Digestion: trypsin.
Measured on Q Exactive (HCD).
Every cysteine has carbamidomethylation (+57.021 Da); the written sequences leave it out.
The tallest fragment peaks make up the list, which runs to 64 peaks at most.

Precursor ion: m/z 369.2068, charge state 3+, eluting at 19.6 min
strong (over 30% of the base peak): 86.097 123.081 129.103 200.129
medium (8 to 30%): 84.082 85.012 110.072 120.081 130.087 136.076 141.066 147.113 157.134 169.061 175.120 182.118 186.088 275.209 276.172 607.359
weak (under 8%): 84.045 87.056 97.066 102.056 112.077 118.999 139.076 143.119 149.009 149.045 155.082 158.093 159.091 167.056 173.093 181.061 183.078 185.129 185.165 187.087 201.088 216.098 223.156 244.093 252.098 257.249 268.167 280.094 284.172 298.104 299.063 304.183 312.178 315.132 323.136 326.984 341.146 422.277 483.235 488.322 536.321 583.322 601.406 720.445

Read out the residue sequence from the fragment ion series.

The neutral mass of the precursor (m/z 369.2068, 3+) is 1104.599 Da.

We read the y series from the C-terminus, starting from water plus a proton (19.018):
y1 147.113: +128.095 = K
y2 275.209: +128.096 = K
y3 422.277: +147.068 = F
y4 536.321: +114.044 = N
y5 607.359: +71.038 = A
y6 720.445: +113.086 = L/I
Delta mass, final y ion to intact peptide (MH+): 385.16 = a gap (residues unknown)

Here is the b series, read from the N-terminus and starting from a proton (1.007):
b2 186.088: +185.081 = a mass that would fit A + N, or G + Q
b3 315.132: +129.044 = E

b 315.132 plus y 720.445 differs from the neutral mass plus two protons by 71.04 = A

Putting the steps together: [185.081]EALANFKK. This is not a full sequence. L stands for leucine or isoleucine, which have the same mass.

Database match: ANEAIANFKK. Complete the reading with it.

185.081: AN, 185.080 by calculation
Calculated mass 1104.593 Da; observed 1104.599 Da.

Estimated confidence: very strong, 99%
Matched peaks:
| m/z | ion |
|---|---|
| 147.113 | y1+ |
| 275.209 | y2+ |
| 422.277 | y3+ |
| 536.321 | y4+ |
| 607.359 | y5+ |
| 304.183 | y5++ |
| 720.445 | y6+ |
| 186.088 | b2+ |
| 315.132 | b3+ |
| 129.103 | y1-H2O+ |
| 130.087 | y1-NH3+ |
| 169.061 | b2-NH3+ |
| 298.104 | b3-NH3+ |
| 158.093 | a2+ |
| 84.045 | immonium E-H2O |
| 84.082 | immonium K-NH3 |
| 86.097 | immonium L/I |
| 87.056 | immonium N |
| 102.056 | immonium E |
| 120.081 | immonium F |